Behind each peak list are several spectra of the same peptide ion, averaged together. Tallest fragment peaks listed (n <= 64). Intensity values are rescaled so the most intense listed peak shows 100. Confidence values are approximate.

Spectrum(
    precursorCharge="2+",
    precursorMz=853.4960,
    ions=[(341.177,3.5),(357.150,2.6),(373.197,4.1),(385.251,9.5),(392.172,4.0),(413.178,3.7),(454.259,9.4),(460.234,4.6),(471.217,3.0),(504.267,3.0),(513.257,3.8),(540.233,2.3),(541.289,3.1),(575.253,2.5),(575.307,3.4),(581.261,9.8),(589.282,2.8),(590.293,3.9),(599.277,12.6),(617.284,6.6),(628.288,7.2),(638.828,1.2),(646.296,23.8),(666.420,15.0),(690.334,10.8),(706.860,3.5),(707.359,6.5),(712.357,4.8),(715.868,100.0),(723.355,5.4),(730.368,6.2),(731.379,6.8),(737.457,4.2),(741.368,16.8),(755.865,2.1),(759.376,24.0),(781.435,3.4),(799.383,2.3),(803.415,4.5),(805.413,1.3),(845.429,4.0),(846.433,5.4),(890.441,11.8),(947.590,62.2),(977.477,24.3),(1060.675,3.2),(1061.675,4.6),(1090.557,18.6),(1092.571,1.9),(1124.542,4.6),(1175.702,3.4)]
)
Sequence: TSLASADIPIAPAIPIR - 99%
PTMs: none
Monoisotopic mass: 1704.9774 Da
Explained intensity: 38%
Bonds covered: 7 of 16
Residues the ladder does not order: T1-S5, P9-I10, P12-I14, P15-R17
Peak identities:
947.590 y9
759.376 b8
646.296 b7
741.368 b8-H2O
666.420 y6
385.251 y3
628.288 b7-H2O
731.379 a8
460.234 b5
737.457 y7
513.257 b6-H2O
1175.702 y11
1060.675 y10

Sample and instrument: Sampled organism(s): Zea mays. The method of fragmentation was CID.